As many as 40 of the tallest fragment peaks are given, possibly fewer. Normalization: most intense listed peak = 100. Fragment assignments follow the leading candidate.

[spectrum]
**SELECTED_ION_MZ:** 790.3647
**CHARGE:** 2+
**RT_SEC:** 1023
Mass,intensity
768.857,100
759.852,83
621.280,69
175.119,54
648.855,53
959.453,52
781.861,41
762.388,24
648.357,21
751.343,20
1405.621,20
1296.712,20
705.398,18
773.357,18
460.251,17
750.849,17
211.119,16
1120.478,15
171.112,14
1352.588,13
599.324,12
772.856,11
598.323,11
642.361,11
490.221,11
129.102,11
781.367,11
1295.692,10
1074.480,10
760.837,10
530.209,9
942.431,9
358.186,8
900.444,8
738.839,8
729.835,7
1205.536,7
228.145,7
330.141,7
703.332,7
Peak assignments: b5 at 621.280, y1 at 175.119, y8 at 959.453, prec-NH3(2+) at 781.861, b12 at 1405.621, y4 at 460.251, b2-NH3 at 211.119, b9 at 1120.478, LG internal at 171.112, y11 at 1352.588, prec-H2O(2+) at 781.367, y9 at 1074.480, y8-NH3 at 942.431, b3-NH3 at 358.186, b2 at 228.145, y3-NH3 at 330.141, y6 at 703.332
Interpretation: ARFMDQQNELGDR
Conf.: 0.99
Mods: none | Molecular formula: C64H102N22O23S | Calculated mass: 1578.7209 Da | Matched intensity: 42% | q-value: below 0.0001 | Protein match: Uncharacterized protein (Amuc_1785, B2UMP7) | Residues: 51-63 | Species: Akkermansia muciniphila | Order taken from the database: A1-R2, F3-M4, N8-E9, L10-D12

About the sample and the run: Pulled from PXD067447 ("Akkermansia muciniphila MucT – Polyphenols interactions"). Species of origin: Akkermansia muciniphila ATCC BAA-835. Recorded for this sample: strain: MucT (ATCC BAA-835); material: cells; medium: basal medium; treatment: vehicle control; time: 21 h. enzyme=trypsin. Acquisition details: instrument Orbitrap Exploris 480, fragmentation HCD.